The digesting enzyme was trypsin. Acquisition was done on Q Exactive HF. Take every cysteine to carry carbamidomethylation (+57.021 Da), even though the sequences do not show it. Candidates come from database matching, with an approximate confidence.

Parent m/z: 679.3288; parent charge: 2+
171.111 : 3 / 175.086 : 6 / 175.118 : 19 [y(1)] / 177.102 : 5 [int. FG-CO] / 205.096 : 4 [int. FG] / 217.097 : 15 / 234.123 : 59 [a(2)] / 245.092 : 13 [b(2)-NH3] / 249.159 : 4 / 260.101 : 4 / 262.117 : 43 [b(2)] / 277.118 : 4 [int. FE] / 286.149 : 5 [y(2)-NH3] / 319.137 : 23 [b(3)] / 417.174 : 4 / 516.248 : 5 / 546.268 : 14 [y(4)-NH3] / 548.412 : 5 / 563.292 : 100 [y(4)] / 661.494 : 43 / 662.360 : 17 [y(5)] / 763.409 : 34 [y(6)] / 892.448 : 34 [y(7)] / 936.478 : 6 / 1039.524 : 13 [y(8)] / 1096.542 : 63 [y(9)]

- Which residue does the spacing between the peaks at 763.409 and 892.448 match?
  A difference of 129.039 is observed; it matches glutamate (E), residue mass 129.043.

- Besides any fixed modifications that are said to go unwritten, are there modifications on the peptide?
  Nope.

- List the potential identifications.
  NFGFETVPYQR
ID confidence: almost certain, 99%
Could also be: none in contention

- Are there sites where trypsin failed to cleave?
  Missed cleavages: none.

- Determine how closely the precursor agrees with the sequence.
  The theoretical m/z is 679.3304, which gives an error of -2.4 ppm.

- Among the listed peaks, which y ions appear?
  y1, y4, y5, y6, y7, y8 and y9.

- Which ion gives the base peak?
  m/z 563.292: y(4), the last 4 residues (PYQR), charge 1+.